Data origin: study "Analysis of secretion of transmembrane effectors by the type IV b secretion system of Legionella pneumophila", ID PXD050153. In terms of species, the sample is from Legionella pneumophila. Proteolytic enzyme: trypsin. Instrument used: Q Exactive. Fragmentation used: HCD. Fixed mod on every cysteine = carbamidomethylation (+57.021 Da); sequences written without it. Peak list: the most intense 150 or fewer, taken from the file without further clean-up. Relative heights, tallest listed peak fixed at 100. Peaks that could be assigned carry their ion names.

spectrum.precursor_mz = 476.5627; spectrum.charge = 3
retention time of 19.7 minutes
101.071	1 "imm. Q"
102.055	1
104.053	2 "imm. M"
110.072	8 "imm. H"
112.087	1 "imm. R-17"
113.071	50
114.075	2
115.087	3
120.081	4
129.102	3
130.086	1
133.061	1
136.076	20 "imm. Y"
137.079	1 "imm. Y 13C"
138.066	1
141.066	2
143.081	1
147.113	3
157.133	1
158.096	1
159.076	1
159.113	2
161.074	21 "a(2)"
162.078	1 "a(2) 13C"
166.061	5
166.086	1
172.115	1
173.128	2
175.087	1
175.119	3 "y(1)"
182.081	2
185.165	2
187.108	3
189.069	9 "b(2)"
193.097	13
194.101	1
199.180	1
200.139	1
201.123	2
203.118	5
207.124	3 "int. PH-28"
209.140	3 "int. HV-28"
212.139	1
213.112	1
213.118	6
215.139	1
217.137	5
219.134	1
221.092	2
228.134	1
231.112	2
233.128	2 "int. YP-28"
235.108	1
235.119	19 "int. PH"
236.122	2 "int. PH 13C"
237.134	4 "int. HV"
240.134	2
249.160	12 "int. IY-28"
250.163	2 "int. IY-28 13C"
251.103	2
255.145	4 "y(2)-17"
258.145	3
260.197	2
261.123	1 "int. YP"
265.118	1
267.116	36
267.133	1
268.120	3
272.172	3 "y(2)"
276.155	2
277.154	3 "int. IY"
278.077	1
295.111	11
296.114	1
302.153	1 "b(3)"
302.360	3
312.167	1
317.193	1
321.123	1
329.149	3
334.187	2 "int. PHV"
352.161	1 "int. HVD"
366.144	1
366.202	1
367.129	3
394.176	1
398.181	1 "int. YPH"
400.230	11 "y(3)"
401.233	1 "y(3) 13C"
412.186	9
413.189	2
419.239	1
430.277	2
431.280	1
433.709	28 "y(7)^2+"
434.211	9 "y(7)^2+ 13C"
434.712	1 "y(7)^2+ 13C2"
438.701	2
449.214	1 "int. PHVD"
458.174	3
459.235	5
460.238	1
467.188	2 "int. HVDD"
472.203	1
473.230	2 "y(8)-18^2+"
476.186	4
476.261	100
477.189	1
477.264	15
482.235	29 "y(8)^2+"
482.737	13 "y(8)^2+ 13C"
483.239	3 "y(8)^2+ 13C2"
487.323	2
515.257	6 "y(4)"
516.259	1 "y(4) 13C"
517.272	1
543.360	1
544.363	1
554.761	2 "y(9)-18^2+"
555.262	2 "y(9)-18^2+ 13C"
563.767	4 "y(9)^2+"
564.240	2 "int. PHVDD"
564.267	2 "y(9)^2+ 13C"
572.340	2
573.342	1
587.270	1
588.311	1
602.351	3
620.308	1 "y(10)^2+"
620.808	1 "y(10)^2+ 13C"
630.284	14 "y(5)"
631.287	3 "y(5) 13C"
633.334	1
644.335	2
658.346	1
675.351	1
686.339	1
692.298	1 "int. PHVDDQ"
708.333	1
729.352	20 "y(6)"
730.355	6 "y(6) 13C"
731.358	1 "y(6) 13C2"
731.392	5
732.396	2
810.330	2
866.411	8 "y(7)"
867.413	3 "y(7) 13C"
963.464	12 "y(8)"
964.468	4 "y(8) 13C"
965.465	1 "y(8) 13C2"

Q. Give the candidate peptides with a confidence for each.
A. GMIYPHVDDQPR
Confidence: very strong, 99%

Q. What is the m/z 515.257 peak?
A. The m/z 515.257 peak is y(4), meaning the last 4 residues (DQPR), charge 1+.